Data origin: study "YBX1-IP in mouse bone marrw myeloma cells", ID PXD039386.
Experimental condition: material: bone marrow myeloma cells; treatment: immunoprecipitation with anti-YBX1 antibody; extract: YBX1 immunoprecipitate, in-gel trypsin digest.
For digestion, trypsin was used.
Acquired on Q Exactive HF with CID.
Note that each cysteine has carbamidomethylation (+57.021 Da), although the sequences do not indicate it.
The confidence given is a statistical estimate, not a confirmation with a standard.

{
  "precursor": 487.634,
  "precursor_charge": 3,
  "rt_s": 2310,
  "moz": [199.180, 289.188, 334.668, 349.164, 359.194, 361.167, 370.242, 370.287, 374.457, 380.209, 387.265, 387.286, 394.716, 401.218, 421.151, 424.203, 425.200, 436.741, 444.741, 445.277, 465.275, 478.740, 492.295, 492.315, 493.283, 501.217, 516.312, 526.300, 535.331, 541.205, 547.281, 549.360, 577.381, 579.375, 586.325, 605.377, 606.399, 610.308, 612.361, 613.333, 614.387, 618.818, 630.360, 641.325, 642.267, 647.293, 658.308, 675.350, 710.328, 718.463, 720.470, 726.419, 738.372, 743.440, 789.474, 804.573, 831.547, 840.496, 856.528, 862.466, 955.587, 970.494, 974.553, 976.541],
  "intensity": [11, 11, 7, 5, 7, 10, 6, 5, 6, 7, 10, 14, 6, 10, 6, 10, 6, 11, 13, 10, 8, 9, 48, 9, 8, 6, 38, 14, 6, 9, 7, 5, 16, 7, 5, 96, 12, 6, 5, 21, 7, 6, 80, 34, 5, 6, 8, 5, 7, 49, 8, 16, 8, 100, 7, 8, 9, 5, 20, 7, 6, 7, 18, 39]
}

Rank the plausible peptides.
1) IHGALLILNELVR	99%

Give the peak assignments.
743.440 (y6) | 605.377 (b6) | 630.360 (y5) | 718.463 (b7) | 492.295 (b5) | 516.312 (y4) | 613.333 (y5-NH3) | 856.528 (y7) | 726.419 (y6-NH3) | 577.381 (a6) | 387.265 (y3) | 831.547 (b8) | 370.242 (y3-NH3)

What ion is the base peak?
m/z 743.440: y6, the last 6 residues (LNELVR), charge 1+.